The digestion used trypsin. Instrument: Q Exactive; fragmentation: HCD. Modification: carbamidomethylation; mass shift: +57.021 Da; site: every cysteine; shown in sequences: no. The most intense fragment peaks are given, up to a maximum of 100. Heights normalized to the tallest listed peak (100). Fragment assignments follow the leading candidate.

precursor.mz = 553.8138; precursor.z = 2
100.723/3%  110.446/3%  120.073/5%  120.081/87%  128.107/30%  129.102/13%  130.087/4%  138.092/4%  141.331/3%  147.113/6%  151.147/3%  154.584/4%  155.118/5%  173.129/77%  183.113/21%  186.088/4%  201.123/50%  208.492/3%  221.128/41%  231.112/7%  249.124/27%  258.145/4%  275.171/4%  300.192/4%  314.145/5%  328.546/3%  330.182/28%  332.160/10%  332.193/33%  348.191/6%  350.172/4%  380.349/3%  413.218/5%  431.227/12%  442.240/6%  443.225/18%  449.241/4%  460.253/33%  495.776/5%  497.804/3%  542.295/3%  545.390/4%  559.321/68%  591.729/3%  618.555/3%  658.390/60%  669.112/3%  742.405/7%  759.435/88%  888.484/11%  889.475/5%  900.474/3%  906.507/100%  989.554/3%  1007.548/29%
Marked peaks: 147.113 (y1), 275.171 (y2), 332.193 (y3), 460.253 (y4), 559.321 (y5), 658.390 (y6), 759.435 (y7), 906.507 (y8), 1007.548 (y9), 201.123 (b2), 348.191 (b3), 449.241 (b4), 129.102 (y1-18), 130.087 (y1-17), 258.145 (y2-17), 442.240 (y4-18), 443.225 (y4-17), 542.295 (y5-17), 742.405 (y7-17), 888.484 (y8-18), 889.475 (y8-17), 989.554 (y9-18), 183.113 (b2-18), 330.182 (b3-18), 431.227 (b4-18), 173.129 (a2), 186.088 (internal-QG), 221.128 (internal-TF-28), 231.112 (internal-TF-18), 249.124 (internal-TF), 300.192 (internal-TVV), 314.145 (internal-QGQ), 332.160 (internal-TFT-18), 350.172 (internal-TFT), 120.081 (Imm-F)
Match: VTFTVVQGQK, firm, 99%
Mods: none
Elemental formula: C50H83N13O15
Explained intensity: 90%
Backbone bonds with an ion: 9 of 9
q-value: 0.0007
Observed mass: 1105.613 Da
Residues whose order the peaks leave open: none